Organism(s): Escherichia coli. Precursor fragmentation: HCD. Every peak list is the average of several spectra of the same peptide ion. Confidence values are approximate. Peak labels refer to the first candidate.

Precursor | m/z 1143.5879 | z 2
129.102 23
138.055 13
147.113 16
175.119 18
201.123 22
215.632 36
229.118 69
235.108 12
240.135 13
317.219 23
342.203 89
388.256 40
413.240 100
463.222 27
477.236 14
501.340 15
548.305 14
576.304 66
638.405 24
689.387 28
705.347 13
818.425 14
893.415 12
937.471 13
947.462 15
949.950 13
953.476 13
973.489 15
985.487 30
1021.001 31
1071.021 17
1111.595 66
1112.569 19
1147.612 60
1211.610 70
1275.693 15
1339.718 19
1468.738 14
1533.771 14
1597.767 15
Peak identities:
147.113	y1
317.219	y3
388.256	y4
501.340	y5
638.405	y6
1211.610	y11
1339.718	y12
1468.738	y13
937.471	y16^2
229.118	b2
342.203	b3
413.240	b4
576.304	b5
689.387	b6
818.425	b7
947.462	b8
893.415	b15^2
1021.001	b18^2
129.102	y1-H2O
1147.612	y11-CH4SO
1275.693	y12-CH4SO
1533.771	y14-CH4SO
201.123	a2
548.305	a5
1111.595	prec-CH4SO^2
235.108	internal AY
477.236	internal AYLE
Candidate peptides:
1. DLIAYLEEKPEM[+15.9949]AEHLAAVK (prob. 99%)
Modified residues: oxidation on M12
Calculated monoisotopic mass: 2285.1613 Da
Backbone bonds with an ion: 14 of 19
Protein's organism: Escherichia coli